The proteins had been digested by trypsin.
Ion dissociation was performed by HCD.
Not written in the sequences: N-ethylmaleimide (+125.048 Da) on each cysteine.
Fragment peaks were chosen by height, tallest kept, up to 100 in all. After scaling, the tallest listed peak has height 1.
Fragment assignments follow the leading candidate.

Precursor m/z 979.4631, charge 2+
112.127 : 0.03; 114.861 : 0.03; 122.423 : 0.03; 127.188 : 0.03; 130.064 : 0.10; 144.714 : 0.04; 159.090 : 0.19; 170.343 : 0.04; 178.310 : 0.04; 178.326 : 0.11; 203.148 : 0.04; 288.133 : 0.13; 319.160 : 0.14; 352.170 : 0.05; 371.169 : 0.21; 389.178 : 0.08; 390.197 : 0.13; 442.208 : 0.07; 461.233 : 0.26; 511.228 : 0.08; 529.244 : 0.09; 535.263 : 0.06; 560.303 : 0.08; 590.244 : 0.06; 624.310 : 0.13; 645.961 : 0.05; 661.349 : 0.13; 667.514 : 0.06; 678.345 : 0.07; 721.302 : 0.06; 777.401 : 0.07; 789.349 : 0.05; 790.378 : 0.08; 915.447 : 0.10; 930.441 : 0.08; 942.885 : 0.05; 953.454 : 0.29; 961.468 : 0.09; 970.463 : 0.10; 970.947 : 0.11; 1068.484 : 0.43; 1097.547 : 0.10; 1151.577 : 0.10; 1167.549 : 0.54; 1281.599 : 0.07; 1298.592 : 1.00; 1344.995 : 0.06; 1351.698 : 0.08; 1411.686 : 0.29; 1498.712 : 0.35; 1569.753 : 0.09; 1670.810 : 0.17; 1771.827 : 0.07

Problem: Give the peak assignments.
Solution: 1298.592 -> y12, 1167.549 -> y11, 1068.484 -> y10, 1498.712 -> y14, 1411.686 -> y13, 953.454 -> y9, 461.233 -> y5, 371.169 -> b3-H2O, 159.090 -> W immonium, 1670.810 -> y16, 319.160 -> y3, 661.349 -> y7, 288.133 -> b2, 390.197 -> y4, 970.947 -> precursor-NH3++, 970.463 -> precursor-H2O++, 1569.753 -> y15, 529.244 -> b5-H2O, 389.178 -> b3, 560.303 -> y6, 442.208 -> b4-H2O, 1771.827 -> y17

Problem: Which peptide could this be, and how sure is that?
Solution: WTTASIMVDYETVAAGDK (prob. 99%)

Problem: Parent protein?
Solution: Pre-mRNA-splicing factor RSE1 (Rt10032_c08g3614, A0A511KGV0, Rhodotorula toruloides), residues 1045 to 1062 (shared; other genes: 3).

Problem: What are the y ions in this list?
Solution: y3, y4, y5, y6, y7, y9, y10, y11, y12, y13, y14, y15, y16 and y17.

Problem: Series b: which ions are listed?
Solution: b2 and b3.

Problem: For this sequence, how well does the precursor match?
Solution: Since the calculated m/z is 979.4642, the error works out to -1.1 ppm.